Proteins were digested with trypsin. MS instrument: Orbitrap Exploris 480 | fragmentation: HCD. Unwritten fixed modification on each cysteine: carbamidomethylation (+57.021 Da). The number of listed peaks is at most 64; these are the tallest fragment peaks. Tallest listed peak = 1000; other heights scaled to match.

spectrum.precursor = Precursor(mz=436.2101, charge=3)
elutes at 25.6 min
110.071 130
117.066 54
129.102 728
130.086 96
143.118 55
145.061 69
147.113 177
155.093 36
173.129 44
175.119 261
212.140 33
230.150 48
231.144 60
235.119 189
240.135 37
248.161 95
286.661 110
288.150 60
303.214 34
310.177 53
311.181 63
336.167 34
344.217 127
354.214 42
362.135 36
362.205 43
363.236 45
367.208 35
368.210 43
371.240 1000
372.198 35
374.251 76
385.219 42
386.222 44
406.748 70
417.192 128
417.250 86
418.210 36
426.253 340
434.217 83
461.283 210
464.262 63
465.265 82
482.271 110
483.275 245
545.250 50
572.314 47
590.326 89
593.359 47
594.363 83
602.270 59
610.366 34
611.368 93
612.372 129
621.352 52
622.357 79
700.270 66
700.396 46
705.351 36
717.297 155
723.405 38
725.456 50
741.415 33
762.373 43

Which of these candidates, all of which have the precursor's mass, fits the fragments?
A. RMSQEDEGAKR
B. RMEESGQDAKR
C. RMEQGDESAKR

C, i.e. RMEQGDESAKR.

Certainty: 99%
Annotated peaks:
175.119: y1
461.283: y4
717.297: b6
417.192: b3
286.661: y5-H2O 2+
590.326: y5
374.251: y3
700.270: b6-NH3
288.150: b2
231.144: y4 2+
602.270: b5
545.250: b4
572.314: y5-H2O
762.373: y7
705.351: y6
303.214: y2